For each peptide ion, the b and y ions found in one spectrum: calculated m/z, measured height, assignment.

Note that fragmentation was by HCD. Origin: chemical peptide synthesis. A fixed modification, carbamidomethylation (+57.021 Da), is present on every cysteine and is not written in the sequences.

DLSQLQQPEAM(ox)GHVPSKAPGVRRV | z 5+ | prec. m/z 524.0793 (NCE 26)
(118.086 : 6) <y1>;
(229.118 : 15) <b2>;
(316.150 : 3) <b3>;
(356.221 : 2) <y10+++>;
(389.244 : 1) <y11+++>;
(444.209 : 6) <b4>;
(453.937 : 2) <y13+++>;
(502.949 : 2) <y14+++>;
(526.628 : 11) <y15+++>;
(533.828 : 12) <y10++>;
(557.293 : 8) <b5>;
(569.642 : 6) <y16+++>;
(601.993 : 100) <y17+++>;
(644.679 : 8) <y18+++>;
(680.402 : 2) <y13++>;
(685.352 : 5) <b6>;
(687.365 : 5) <y19+++>;
(725.060 : 9) <y20+++>;
(902.486 : 2) <y17++>

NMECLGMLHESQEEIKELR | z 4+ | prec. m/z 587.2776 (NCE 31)
(175.119 : 13) <y1>;
(246.091 : 36) <b2>;
(273.174 : 6) <y4++>;
(288.203 : 44) <y2>;
(306.175 : 1) <y7+++>;
(329.716 : 21) <y5++>;
(375.133 : 17) <b3>;
(394.237 : 4) <y6++>;
(417.246 : 22) <y3>;
(458.759 : 4) <y7++>;
(466.572 : 21) <y11+++>;
(504.267 : 13) <y12+++>;
(522.788 : 1) <y8++>;
(545.341 : 35) <y4>;
(547.947 : 9) <y13+++>;
(566.304 : 19) <y9++>;
(566.954 : 80) <y14+++>;
(604.649 : 46) <y15+++>;
(630.825 : 27) <y10++>;
(657.992 : 70) <y16+++>;
(658.425 : 15) <y5>;
(699.355 : 87) <y11++>;
(701.007 : 30) <y17+++>;
(744.687 : 4) <y18+++>;
(755.897 : 48) <y12++>;
(787.467 : 14) <y6>;
(821.417 : 13) <y13++>;
(849.928 : 100) <y14++>;
(906.470 : 45) <y15++>;
(916.510 : 14) <y7>;
(986.485 : 8) <y16++>;
(1044.568 : 5) <y8>;
(1051.006 : 1) <y17++>;
(1131.600 : 16) <y9>;
(1260.643 : 13) <y10>;
(1397.702 : 2) <y11>

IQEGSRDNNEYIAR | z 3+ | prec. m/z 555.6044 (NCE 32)
(175.119 : 5) <y1>;
(242.150 : 10) <b2>;
(246.156 : 3) <y2>;
(359.240 : 4) <y3>;
(371.193 : 1) <b3>;
(522.303 : 9) <y4>;
(575.784 : 1) <y9++>;
(619.300 : 2) <y10++>;
(647.810 : 30) <y11++>;
(651.346 : 2) <y5>;
(712.332 : 100) <y12++>;
(765.389 : 1) <y6>;
(776.361 : 46) <y13++>;
(879.432 : 2) <y7>;
(994.459 : 1) <y8>;
(1143.503 : 1) <b10>;
(1306.566 : 1) <b11>

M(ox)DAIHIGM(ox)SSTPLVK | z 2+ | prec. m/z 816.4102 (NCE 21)
(147.113 : 22) <y1>;
(246.181 : 17) <y2>;
(334.107 : 30) <b3>;
(447.191 : 39) <b4>;
(456.318 : 68) <y4>;
(584.250 : 50) <b5>;
(593.318 : 47) <y11++>;
(649.860 : 12) <y12++>;
(685.379 : 65) <y13++>;
(693.823 : 55) <b13++>;
(697.334 : 88) <b6>;
(731.430 : 12) <y7>;
(743.357 : 42) <b14++>;
(754.355 : 9) <b7>;
(935.487 : 100) <y9>;
(1048.571 : 41) <y10>;
(1176.502 : 52) <b11>;
(1185.630 : 73) <y11>;
(1386.639 : 18) <b13>;
(1485.708 : 26) <b14>

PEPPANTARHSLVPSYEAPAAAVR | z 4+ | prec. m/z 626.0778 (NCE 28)
(175.119 : 3) <y1>;
(227.103 : 18) <b2>;
(274.187 : 1) <y2>;
(292.679 : 54) <y6++>;
(328.198 : 8) <y7++>;
(345.224 : 5) <y3>;
(386.860 : 2) <b11+++>;
(416.262 : 10) <y4>;
(424.555 : 4) <b12+++>;
(457.577 : 6) <b13+++>;
(474.251 : 2) <y9++>;
(487.299 : 14) <y5>;
(518.939 : 6) <b15+++>;
(523.279 : 7) <y15+++>;
(566.293 : 20) <y11++>;
(579.786 : 4) <b11++>;
(584.352 : 100) <y6>;
(616.308 : 26) <b17+++>;
(636.328 : 18) <b12++>;
(639.987 : 8) <b18+++>;
(655.389 : 28) <y7>;
(672.338 : 2) <b19+++>;
(685.862 : 61) <b13++>;
(759.070 : 6) <y22+++>;
(777.905 : 9) <b15++>;
(784.415 : 13) <y15++>;
(784.431 : 13) <y8>;
(859.436 : 9) <b16++>;
(923.958 : 11) <b17++>;
(947.495 : 3) <y9>;
(948.508 : 2) <y18++>;
(959.476 : 9) <b18++>;
(1034.526 : 4) <y10>;
(1131.579 : 5) <y11>;
(1370.718 : 3) <b13>

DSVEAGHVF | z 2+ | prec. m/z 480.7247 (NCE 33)
(166.086 : 100) <y1>;
(203.066 : 56) <b2>;
(230.121 : 3) <y4++>;
(265.155 : 9) <y2>;
(302.135 : 7) <b3>;
(379.695 : 5) <y7++>;
(402.214 : 27) <y3>;
(431.177 : 3) <b4>;
(459.235 : 29) <y4>;
(530.272 : 58) <y5>;
(659.315 : 67) <y6>;
(758.383 : 18) <y7>

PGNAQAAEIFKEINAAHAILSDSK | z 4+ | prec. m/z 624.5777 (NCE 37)
(147.113 : 25) <y1>;
(155.081 : 30) <b2>;
(234.145 : 100) <y2>;
(269.124 : 34) <b3>;
(340.162 : 21) <b4>;
(349.172 : 10) <y3>;
(435.738 : 14) <y8++>;
(436.204 : 24) <y4>;
(468.220 : 18) <b5>;
(471.256 : 3) <y9++>;
(506.775 : 2) <y10++>;
(539.257 : 19) <b6>;
(548.630 : 2) <y15+++>;
(549.288 : 30) <y5>;
(563.796 : 5) <y11++>;
(564.296 : 3) <b11++>;
(588.301 : 9) <b17+++>;
(610.294 : 14) <b7>;
(611.980 : 7) <b18+++>;
(620.338 : 9) <y12++>;
(628.817 : 6) <b12++>;
(662.372 : 23) <y6>;
(684.859 : 9) <y13++>;
(685.359 : 9) <b13++>;
(733.409 : 32) <y7>;
(739.337 : 27) <b8>;
(742.381 : 2) <b14++>;
(748.907 : 11) <y14++>;
(813.418 : 7) <b16++>;
(822.441 : 11) <y15++>;
(852.421 : 12) <b9>;
(870.468 : 20) <y8>;
(878.983 : 3) <y16++>;
(917.466 : 2) <b18++>;
(941.505 : 8) <y9>;
(979.023 : 4) <y18++>;
(999.489 : 4) <b10>;
(1012.542 : 6) <y10>;
(1014.542 : 4) <y19++>;
(1126.585 : 10) <y11>;
(1127.584 : 7) <b11>;
(1239.669 : 6) <y12>;
(1368.712 : 5) <y13>;
(1369.711 : 5) <b13>

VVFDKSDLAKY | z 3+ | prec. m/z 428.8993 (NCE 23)
(182.081 : 8) <y1>;
(199.144 : 13) <b2>;
(310.176 : 3) <y2>;
(381.213 : 2) <y3>;
(412.729 : 3) <y7++>;
(470.243 : 5) <y8++>;
(494.297 : 1) <y4>;
(543.777 : 100) <y9++>;
(589.334 : 2) <b5>;
(593.311 : 23) <y10++>;
(676.366 : 3) <b6>;
(696.356 : 3) <y6>;
(824.451 : 2) <y7>;
(939.478 : 1) <y8>

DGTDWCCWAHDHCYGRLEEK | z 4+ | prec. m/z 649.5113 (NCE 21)
(147.113 : 4) <y1>;
(173.056 : 8) <b2>;
(274.103 : 18) <b3>;
(276.155 : 6) <y2>;
(389.130 : 15) <b4>;
(567.591 : 4) <y13+++>;
(575.210 : 5) <b5>;
(596.282 : 5) <y9++>;
(620.935 : 10) <y14+++>;
(653.796 : 3) <y10++>;
(674.279 : 67) <y15+++>;
(722.325 : 3) <y11++>;
(736.305 : 56) <y16+++>;
(757.844 : 3) <y12++>;
(773.963 : 5) <b18+++>;
(774.647 : 100) <y17+++>;
(808.330 : 24) <y18+++>;
(827.337 : 5) <y19+++>